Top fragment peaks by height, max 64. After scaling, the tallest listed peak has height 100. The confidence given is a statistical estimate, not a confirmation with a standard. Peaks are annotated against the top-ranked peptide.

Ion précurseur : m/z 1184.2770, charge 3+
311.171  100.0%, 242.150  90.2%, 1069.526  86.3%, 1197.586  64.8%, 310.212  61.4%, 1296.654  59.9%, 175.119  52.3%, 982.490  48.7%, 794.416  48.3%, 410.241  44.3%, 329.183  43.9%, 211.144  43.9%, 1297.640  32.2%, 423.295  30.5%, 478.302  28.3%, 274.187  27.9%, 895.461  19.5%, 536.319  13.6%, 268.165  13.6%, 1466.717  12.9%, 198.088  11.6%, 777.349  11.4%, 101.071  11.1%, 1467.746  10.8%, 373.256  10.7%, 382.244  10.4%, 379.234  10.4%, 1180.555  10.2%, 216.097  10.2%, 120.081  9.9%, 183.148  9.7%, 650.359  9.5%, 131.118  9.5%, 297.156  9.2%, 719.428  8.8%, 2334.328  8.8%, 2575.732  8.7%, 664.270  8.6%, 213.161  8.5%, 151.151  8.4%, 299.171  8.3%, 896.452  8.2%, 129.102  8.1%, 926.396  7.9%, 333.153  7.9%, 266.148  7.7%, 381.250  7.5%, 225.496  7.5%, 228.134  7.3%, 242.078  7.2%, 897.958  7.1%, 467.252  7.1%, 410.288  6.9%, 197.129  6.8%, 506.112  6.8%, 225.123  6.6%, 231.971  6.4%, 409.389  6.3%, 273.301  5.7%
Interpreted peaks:
y1 175.119
y2 274.187
y3 373.256
y4 536.319
y5 650.359
y7 794.416
y8 895.461
y9 982.490
y10 1069.526
y11 1197.586
y12 1296.654
b2 242.150
b3 329.183
y11-NH3 1180.555
y17-H2O++ 896.452
b2-NH3 225.123
b3-H2O 311.171
b4-H2O 410.241
int(PL-CO) 183.148
int(VP) 197.129
int(QS-H2O) 198.088
int(PL) 211.144
int(LV) 213.161
int(QS) 216.097
int(VQ) 228.134
int(IGQ) 299.171
int(VPL) 310.212
int(GQF) 333.153
int(PLVI) 423.295
immonium Q 101.071
immonium F 120.081
Rank 1: IQSVPLVIGQFMEAIDQNTGIVQSSTGSNYVVR [good, 90%]
Mods: none
Chemical formula: C155H252N42O51S
Intensity explained: 77%
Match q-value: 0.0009
Organism: Neurospora crassa
Observed mass: 3549.809 Da
Order not shown by the fragments: I1-Q2, V4-I21, G27-S28

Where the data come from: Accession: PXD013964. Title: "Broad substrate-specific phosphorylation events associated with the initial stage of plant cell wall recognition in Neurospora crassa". Organism: Neurospora crassa. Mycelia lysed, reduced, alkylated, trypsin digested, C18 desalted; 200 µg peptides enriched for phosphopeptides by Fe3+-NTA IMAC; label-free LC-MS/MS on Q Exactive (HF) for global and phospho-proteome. Conditions of this sample: strain: FGSC 2489; genotype: wild type; medium: Vogel's salts, pre-grown on 2% sucrose; treatment: glucomannodextrins; dose: 2 mM; time: 2 minute. The enzyme used for digestion was trypsin.